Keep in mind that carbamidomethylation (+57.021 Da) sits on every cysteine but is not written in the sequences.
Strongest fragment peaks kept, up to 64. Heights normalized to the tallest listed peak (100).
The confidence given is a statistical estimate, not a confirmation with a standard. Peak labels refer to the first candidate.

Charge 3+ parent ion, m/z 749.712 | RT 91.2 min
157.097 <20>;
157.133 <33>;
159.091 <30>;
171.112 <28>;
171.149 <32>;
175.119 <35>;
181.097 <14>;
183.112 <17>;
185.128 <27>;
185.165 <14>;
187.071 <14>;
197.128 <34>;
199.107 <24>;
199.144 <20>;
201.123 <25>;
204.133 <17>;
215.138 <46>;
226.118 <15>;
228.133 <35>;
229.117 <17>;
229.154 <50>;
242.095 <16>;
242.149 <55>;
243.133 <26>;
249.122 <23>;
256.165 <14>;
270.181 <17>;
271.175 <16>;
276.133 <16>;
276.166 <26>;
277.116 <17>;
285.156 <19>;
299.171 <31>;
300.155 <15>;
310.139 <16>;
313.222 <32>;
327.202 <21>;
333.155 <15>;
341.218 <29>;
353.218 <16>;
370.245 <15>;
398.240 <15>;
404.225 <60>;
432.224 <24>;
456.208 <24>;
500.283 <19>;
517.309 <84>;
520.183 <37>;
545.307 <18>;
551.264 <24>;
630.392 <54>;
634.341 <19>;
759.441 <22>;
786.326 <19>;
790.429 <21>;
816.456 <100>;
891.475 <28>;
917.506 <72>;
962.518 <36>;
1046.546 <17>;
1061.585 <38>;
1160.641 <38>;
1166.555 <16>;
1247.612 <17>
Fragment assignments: y7 = 816.456; y4 = 517.309; y8 = 917.506; y3 = 404.225; int IGA = 242.149; y5 = 630.392; int GIG = 228.133; y1 = 175.119; int GIGA = 299.171; y2 = 276.166; int PTEQ = 456.208; y6 = 759.441; b4 = 327.202; b2 = 157.097; y4-17 = 500.283; b6 = 545.307; b3 = 270.181; y11 = 1247.612; y9 = 1046.546; int GAF = 276.133; b5 = 398.240; int GEL = 300.155; a5 = 370.245
Candidate: VGIGAFPTEQSNETGELLQTR (0.99)
Modifications: none | Formula: C96H155N27O35 | Calculated mass: 2246.1179 Da | Explained intensity: 44% | Bonds covered: 15 of 20 | Protein: Adenylosuccinate synthetase isozyme 2 (adss2, Q568F6) | Species: Danio rerio | Measured neutral mass: 2246.114 Da | Order not shown by the fragments: V1-G2, P7-Q10, S11-N12

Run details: Sample source (organism): Danio rerio. The sample: material: whole larvae; time: 6 days post fertilization. Protein digestion was performed with trypsin. Instrument for these spectra: Q Exactive.